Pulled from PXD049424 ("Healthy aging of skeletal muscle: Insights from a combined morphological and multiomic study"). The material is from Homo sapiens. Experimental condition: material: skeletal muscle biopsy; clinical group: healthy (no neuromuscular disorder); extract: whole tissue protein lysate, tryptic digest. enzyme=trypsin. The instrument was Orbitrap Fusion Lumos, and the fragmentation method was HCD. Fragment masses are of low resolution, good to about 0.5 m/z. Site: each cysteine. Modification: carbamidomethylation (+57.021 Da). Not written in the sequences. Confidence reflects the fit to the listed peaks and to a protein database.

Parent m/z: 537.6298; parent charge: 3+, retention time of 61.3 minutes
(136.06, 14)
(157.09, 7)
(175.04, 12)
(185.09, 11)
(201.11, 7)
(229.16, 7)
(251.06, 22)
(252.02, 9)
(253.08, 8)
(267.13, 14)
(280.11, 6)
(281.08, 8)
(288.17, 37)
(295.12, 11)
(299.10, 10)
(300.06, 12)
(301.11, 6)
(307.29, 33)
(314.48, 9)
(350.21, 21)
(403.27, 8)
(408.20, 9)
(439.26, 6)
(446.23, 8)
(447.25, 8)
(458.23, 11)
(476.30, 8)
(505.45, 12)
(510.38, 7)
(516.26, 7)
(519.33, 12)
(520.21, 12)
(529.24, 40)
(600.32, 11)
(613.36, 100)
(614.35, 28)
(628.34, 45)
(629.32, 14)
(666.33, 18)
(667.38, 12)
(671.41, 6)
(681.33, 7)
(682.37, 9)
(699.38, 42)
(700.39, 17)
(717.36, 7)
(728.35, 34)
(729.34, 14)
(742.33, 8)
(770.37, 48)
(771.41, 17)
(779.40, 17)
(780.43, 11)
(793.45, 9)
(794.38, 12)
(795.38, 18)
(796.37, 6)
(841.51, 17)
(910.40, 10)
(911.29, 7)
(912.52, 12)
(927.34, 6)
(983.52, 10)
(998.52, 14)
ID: RVSDAVAALDPLDLR
Reliability: fairly high
PTMs: none | Formula: C69H119N21O23 | Theoretical neutral mass: 1609.8788 Da | Error: -6.9 ppm | Bonds covered: 11 of 14 | Source protein: Myomesin-2 (MYOM2, P54296) | Protein's organism: Homo sapiens | Measured neutral mass: 1609.868 Da | Cleavage: one end was not made by the enzyme | Order taken from the database: R1-D4
Matched peaks:
- y5, 613.36
- b8, 770.37
- b6, 628.34
- b7, 699.38
- b5, 529.24
- y2, 288.17
- y6, 728.35
- y5++, 307.29
- y5 isotope, 614.35
- b7++, 350.21
- b7 isotope, 700.39
- y7, 841.51
- b8 isotope, 771.41
- b6 isotope, 629.32
- b10, 998.52
- y6 isotope, 729.34
- y8, 912.52
- y1, 175.04
- a6, 600.32
- b4, 458.23
- y9, 983.52
- y3, 403.27
- y4, 516.26
- b7-H2O, 681.33
- y1-H2O, 157.09